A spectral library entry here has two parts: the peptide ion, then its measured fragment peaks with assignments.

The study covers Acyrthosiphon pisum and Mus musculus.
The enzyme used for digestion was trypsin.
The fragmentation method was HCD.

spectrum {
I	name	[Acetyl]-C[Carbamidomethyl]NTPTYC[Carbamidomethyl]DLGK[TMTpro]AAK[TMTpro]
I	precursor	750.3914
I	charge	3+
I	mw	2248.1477
#	Product m/z	Intensity	Ion
1	110.071	18.9
2	112.039	32.8
3	116.016	33.7
4	120.081	5.9
5	136.076	20.6	immonium Y
6	143.082	8.1
7	153.066	5.4
8	154.050	7.3
9	170.092	29.6
10	171.076	21.5
11	171.113	16.3
12	175.054	27.4	a1
13	175.119	8.8
14	175.144	7.7
15	178.053	7.4
16	181.097	22.7
17	188.103	33.4
18	198.087	5.6
19	199.071	5.5
20	199.108	16.9
21	203.049	100.0	b1
22	210.025	6.6
23	212.103	6.1
24	216.098	35.0
25	226.082	22.7
26	230.170	28.9
27	276.065	5.7
28	276.192	6.6
29	305.215	22.8	tag ion
30	317.092	23.5	b2
31	344.160	9.1
32	347.680	6.3
33	372.134	11.8
34	388.288	23.6
35	390.144	7.6	a3
36	400.129	7.5	b3-H2O
37	418.139	35.3	b3
38	439.129	7.2	int. YC[Carbamidomethyl]D
39	447.256	26.4
40	451.320	49.3	y1
41	490.331	9.7
42	513.352	12.0	y4++
43	521.230	6.1
44	522.357	48.0	y2
45	541.863	56.9	y5++
46	552.761	8.4
47	561.370	5.7	int. GK[TMTpro]A
48	593.395	57.3	y3
49	598.405	35.6	y6++
50	603.417	5.3	int. LGK[TMTpro]
51	623.315	18.4
52	637.229	16.9	int. PTYC[Carbamidomethyl]D
53	655.919	26.3	y7++
54	676.326	5.6
55	694.352	30.4
56	704.339	5.4
57	705.339	7.8
58	718.443	5.9	int. DLGK[TMTpro]
59	735.934	44.8	y8++
60	765.389	22.7
61	791.368	13.2
62	792.371	17.0
63	809.378	9.5
64	810.381	9.6
65	817.466	29.5	y9++
66	822.410	10.2
67	823.413	11.0
68	867.990	18.7	y10++
69	872.981	6.8
70	878.473	9.3
71	905.454	10.1
72	907.397	5.4
73	916.516	46.8	y11++
74	917.018	67.7	y11++ iso1
75	923.462	7.5
76	927.602	13.4
77	928.601	15.7
78	949.511	5.4
79	1008.457	8.7
80	1040.687	10.8
81	1041.542	5.2
82	1041.685	11.8
83	1053.506	5.7
84	1082.721	9.2	y5
85	1122.526	7.5
86	1123.526	7.9
87	1155.713	5.9
88	1156.713	7.7
89	1171.522	8.0
90	1239.637	10.5
91	1310.679	6.0
92	1311.678	6.0
93	1315.744	10.6
94	1316.744	13.8
95	1478.808	6.2
96	1479.807	9.7
97	1580.858	5.9
98	1674.900	5.8
99	1676.907	16.0
100	1677.908	24.6
}
Confidence: 0.99